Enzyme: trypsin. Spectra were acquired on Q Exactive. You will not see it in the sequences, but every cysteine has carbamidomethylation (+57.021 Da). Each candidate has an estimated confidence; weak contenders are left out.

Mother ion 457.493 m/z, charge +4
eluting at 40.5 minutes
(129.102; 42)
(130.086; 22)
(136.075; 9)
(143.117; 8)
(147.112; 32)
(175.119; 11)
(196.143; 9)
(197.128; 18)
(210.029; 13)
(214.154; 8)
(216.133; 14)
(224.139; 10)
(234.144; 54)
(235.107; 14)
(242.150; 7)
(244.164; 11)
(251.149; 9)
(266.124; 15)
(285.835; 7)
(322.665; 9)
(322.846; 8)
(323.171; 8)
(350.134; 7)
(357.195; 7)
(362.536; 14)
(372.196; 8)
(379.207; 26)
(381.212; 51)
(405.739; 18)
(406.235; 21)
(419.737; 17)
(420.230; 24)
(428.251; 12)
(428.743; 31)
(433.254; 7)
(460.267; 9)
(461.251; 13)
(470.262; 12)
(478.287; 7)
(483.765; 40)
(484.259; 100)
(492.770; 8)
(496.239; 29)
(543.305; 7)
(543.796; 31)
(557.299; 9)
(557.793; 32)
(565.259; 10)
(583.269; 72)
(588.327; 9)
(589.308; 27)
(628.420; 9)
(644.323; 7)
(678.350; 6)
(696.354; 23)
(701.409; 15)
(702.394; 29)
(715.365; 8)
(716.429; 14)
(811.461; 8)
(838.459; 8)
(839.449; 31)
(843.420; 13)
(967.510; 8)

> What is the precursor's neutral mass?
Computed: 1825.943 Da. Method: (m/z − 1.00728) × 4.

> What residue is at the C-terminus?
The residue is lysine (K).

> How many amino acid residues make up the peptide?
Length: 15 residues.

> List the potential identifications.
QLVHQIHQFLSDFSK [almost certain]

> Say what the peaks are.
y1 147.112 | y2 234.144 | y3 381.212 | y4 496.239 | y5 583.269 | y6 696.354 | y7 843.420 | b2 242.150 | b7++ 428.743 | b8++ 492.770 | y1-H2O 129.102 | y1-NH3 130.086 | y2-H2O 216.133 | y5-H2O 565.259 | y6-H2O 678.350 | b2-H2O 224.139 | b4-H2O 460.267 | b4-NH3 461.251 | b5-H2O 588.327 | b5-NH3 589.308 | b6-H2O 701.409 | b6-NH3 702.394 | b7-H2O 838.459 | b7-NH3 839.449 | b7-H2O++ 419.737 | b7-NH3++ 420.230 | b8-NH3 967.510 | b8-H2O++ 483.765 | b8-NH3++ 484.259 | b9-H2O++ 557.299 | b9-NH3++ 557.793 | b12-NH3++ 715.365 | a2 214.154 | int(FS) 235.107 | int(IH) 251.149 | int(HQ) 266.124 | int(SDF) 350.134 | int(HQI) 379.207